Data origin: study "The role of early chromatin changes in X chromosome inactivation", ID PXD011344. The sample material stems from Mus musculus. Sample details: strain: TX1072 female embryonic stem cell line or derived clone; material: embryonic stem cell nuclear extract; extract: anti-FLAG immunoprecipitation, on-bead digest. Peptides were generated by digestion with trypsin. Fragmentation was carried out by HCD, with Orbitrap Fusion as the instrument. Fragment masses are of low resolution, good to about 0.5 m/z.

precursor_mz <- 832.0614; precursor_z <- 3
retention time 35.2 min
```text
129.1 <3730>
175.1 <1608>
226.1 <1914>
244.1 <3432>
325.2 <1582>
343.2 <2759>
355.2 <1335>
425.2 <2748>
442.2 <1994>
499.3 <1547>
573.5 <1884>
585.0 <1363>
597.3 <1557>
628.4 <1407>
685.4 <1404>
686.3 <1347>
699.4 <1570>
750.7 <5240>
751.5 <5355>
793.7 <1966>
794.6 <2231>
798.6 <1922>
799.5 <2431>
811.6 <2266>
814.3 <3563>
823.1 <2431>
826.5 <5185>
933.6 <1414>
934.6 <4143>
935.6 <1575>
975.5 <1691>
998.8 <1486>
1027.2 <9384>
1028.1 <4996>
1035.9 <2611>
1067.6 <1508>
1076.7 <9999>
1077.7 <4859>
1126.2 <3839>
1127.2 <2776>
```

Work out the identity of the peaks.
175.1 [y1 +R], 425.2 [y3 +SY], 597.3 [y5 +GD], 573.5 [y9²⁺], 585.0 [y14³⁺], 934.6 [y15²⁺ +D], 998.8 [y16²⁺ +K], 1027.2 [y17²⁺ +G], 1076.7 [y18²⁺ +V], 1126.2 [y19²⁺ +V], 793.7 [y20³⁺ +K], 244.1 [b2 +DK], 343.2 [b3 +V], 442.2 [b4 +V], 499.3 [b5 +G], 814.3 [b14²⁺], 1035.9 [b18²⁺], 1067.6 [y18-H2O²⁺], 226.1 [b2-H2O], 325.2 [b3-H2O]

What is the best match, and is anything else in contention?
DKVVGKDYLLCDYNRDGDSYR (0.99)

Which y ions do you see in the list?
y1, y3, y5, y9, y14, y15, y16, y17, y18, y19 and y20.

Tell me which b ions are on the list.
b2, b3, b4, b5, b14 and b18.